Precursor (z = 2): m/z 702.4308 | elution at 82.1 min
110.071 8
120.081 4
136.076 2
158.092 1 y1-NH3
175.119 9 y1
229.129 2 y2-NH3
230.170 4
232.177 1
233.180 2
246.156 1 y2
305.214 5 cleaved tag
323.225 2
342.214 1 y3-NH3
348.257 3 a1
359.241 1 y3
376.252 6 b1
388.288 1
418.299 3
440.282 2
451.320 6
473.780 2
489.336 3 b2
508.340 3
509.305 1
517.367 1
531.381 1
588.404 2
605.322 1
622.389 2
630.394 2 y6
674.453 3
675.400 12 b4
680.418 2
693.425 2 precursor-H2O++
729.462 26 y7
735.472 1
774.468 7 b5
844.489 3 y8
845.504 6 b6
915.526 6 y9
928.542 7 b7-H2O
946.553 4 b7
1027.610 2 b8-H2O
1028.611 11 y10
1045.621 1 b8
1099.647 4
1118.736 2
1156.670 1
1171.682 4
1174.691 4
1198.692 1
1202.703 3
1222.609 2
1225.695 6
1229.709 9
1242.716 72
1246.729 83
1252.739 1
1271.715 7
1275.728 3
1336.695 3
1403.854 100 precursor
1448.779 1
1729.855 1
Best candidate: [TMTpro]-ALADVATVLAR
Reliability: secure, 99%
Other contenders: nothing close
Modifications: a TMTpro tag on the N-terminus | Molecular formula: C56[13C]7H111N15[15N]2O18 | Precursor mass error: +0.1 ppm | Intensity explained: 46% | Bonds covered: 10 of 10 | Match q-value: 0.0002 | From protein: Nicastrin (Ncstn, Q8CGU6) | Position in protein: 485-495 | Precursor neutral mass: 1402.847 Da

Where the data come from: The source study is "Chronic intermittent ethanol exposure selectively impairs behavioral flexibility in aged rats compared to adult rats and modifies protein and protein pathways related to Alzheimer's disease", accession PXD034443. This sample is of Rattus norvegicus origin. Experimental condition: material: hippocampus; time: aged (70 weeks old at start); tmt mix: ethanol gavage and water gavage rats; fraction: 11. Proteins were digested with trypsin. Mass spectrometer: Q Exactive HF.